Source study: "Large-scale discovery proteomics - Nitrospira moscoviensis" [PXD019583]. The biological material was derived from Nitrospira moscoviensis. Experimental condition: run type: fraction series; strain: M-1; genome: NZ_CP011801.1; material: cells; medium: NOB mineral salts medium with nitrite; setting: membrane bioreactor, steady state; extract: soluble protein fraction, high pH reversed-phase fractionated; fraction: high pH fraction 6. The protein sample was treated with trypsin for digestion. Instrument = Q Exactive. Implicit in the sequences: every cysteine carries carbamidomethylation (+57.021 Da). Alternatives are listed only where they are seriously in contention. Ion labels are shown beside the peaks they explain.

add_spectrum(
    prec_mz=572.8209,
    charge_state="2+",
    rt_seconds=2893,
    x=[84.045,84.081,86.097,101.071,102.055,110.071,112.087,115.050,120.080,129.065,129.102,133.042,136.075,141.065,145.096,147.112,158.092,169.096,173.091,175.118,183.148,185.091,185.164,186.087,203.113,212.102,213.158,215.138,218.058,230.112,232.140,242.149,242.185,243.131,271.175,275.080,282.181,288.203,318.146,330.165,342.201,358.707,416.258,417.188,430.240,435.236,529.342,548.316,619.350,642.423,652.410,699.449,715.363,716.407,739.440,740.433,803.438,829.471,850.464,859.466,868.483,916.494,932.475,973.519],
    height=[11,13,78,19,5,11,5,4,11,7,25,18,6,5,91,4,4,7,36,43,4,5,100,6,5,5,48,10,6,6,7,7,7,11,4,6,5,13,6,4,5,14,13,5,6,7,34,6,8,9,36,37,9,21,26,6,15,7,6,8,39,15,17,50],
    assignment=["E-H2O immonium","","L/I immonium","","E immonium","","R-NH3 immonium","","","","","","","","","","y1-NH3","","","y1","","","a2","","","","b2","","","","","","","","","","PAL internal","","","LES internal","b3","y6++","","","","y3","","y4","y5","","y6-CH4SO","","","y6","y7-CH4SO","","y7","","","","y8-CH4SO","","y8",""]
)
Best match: VLESPALLM(ox)R
Certainty: very strong, 98%
Modified residues: oxidation on M9; Elemental formula: C50H89N13O15S; Monoisotopic mass: 1143.6322 Da; Share of listed intensity explained: 47%; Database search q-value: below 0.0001; Protein: Bifunctional uridylyltransferase/uridylyl-removing enzyme (glnD, A0A0K2GAR8); Residues: 364-373; Species: Nitrospira moscoviensis
Likely co-fragmented peptide: TAGGCGLLQLR, 2+, precursor 573.30. Ions: b2 173.091, b3 230.112, y2 288.203, y3 416.258, y4 529.342, y5 642.423, y6 699.449, y8 916.494, y9 973.519